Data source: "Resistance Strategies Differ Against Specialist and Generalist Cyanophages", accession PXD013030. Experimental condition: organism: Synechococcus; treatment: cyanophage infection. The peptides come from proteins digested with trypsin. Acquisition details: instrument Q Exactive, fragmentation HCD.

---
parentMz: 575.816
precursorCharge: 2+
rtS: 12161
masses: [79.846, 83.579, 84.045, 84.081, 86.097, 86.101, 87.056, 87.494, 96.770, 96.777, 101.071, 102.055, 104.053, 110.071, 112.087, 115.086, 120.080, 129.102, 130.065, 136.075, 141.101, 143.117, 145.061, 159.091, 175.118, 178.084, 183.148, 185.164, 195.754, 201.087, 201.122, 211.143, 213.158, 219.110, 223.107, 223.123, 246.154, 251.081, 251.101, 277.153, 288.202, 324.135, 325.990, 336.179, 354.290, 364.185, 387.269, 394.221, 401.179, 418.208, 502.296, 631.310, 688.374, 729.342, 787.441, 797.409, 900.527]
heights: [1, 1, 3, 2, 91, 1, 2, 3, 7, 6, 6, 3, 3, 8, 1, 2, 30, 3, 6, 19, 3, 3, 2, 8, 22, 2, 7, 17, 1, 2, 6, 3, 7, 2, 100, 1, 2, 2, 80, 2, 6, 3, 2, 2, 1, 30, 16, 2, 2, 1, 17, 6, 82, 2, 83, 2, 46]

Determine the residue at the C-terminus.
R, that is, arginine.

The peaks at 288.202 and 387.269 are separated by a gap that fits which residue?
The gap is 99.067, which matches valine (V), residue mass 99.068.

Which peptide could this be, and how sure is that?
{"SYIVWDVLR": "very strong"}

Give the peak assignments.
a2+ (223.107) | imm. L/I (86.097) | y6+ (787.441) | y5+ (688.374) | b2+ (251.101) | y7+ (900.527) | b3+ (364.185) | y1+ (175.118) | imm. Y (136.075) | internal IV-CO (185.164) | y4+ (502.296) | y3+ (387.269) | imm. W (159.091) | internal IV (213.158) | y2+ (288.202) | y6++ (394.221) | internal YI (277.153) | internal VWD (401.179) | y5-NH3++ (336.179) | imm. R-NH3 (112.087)

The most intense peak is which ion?
For m/z 223.107, the assignment is a2+: the first 2 residues (SY), charge 1+, minus CO.

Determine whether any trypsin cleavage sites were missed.
No, none.

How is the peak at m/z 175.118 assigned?
Peak at m/z 175.118, assigned y1+: the last residue (R), charge 1+.